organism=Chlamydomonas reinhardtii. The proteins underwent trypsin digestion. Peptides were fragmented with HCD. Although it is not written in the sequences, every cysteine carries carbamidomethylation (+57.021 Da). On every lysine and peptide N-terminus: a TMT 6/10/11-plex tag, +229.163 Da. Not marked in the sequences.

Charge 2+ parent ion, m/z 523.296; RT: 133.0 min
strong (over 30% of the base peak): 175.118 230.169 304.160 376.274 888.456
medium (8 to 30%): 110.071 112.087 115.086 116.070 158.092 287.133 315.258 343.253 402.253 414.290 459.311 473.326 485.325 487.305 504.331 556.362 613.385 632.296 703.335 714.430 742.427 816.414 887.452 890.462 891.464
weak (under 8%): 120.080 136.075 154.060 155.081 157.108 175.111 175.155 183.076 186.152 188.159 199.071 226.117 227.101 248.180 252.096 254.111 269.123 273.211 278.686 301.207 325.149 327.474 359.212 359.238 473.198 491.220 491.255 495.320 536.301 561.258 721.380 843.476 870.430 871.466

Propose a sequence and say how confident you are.
1. IAAAGEER [98%]

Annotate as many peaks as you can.
175.118 y1, 304.160 y2, 561.258 y5, 632.296 y6, 703.335 y7, 343.253 b1, 414.290 b2, 485.325 b3, 556.362 b4, 613.385 b5, 742.427 b6, 871.466 b7, 157.108 y1-H2O, 158.092 y1-NH3, 287.133 y2-NH3, 473.198 y4-NH3, 315.258 a1, 714.430 a6, 843.476 a7, 112.087 imm. R-NH3, 230.169 intact tag

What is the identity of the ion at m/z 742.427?
That peak, m/z 742.427, is b6: the first 6 residues (IAAAGE), charge 1+.

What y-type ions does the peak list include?
y1, y2, y5, y6 and y7.

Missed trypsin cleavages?
No missed cleavages.